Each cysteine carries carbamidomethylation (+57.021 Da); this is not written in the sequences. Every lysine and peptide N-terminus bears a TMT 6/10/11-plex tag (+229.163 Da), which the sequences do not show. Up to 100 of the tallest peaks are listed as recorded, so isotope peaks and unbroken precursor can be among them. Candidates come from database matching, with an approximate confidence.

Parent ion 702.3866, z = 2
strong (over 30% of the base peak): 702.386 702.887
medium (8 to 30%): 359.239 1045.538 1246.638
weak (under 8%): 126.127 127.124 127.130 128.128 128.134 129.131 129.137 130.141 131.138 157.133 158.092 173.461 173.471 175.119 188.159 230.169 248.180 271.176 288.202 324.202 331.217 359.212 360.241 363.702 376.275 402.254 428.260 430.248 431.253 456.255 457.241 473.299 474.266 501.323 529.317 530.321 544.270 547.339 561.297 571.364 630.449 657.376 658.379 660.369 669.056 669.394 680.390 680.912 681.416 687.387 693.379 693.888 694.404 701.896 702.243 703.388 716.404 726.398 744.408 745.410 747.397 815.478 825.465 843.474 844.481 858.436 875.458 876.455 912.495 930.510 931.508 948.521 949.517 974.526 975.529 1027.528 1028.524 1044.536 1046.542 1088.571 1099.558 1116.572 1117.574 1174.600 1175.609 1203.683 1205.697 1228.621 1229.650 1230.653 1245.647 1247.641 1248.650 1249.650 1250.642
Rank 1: EAVQSVSN(+0.98)AIR
Confidence in the match: 99%
PTMs: deamidation on N8
Calculated mass: 1402.7619 Da
Cleavages seen: 10 of 10
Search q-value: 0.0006
Taxon: Chaetomium thermophilum
Neutral mass: 1402.759 Da
Residues whose order the peaks leave open: none
Identified fragments: reporter ion at 126.127 | reporter ion at 127.124 | reporter ion at 127.130 | reporter ion at 128.128 | reporter ion at 128.134 | reporter ion at 129.131 | reporter ion at 129.137 | reporter ion at 130.141 | reporter ion at 131.138 | y1-NH3 at 158.092 | y1 at 175.119 | intact tag at 230.169 | y2-NH3 at 271.176 | y2 at 288.202 | a1 at 331.217 | b1 at 359.212 | y3 at 359.239 | y3 isotope at 360.241 | a2 at 402.254 | b2 at 430.248 | b2 isotope at 431.253 | y4-H2O at 456.255 | y4-NH3 at 457.241 | y4 at 474.266 | a3 at 501.323 | b3 at 529.317 | b3 isotope at 530.321 | y5-NH3 at 544.270 | y5 at 561.297 | b4 at 657.376 | b4 isotope at 658.379 | y6 at 660.369 | precursor-H2O++ at 693.379 | precursor++ at 702.386 | precursor++ isotope at 702.887 | precursor++ 2nd isotope at 703.388 | b5-H2O at 726.398 | b5 at 744.408 | b5 isotope at 745.410 | y7 at 747.397 | a6 at 815.478 | b6-H2O at 825.465 | b6 at 843.474 | b6 isotope at 844.481 | y8-NH3 at 858.436 | y8 at 875.458 | y8 isotope at 876.455 | b7-H2O at 912.495 | b7 at 930.510 | b7 isotope at 931.508 | y9 at 974.526 | y9 isotope at 975.529 | b8-H2O at 1027.528 | b8-H2O isotope at 1028.524 | b8 at 1045.538 | b8 isotope at 1046.542 | a9 at 1088.571 | b9 at 1116.572 | b9 isotope at 1117.574 | b10 at 1229.650 | b10 isotope at 1230.653

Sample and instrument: Organism: Thermochaetoides thermophila. Peptides were generated by digestion with trypsin. Instrument used: Q Exactive Plus. Fragmentation used: HCD.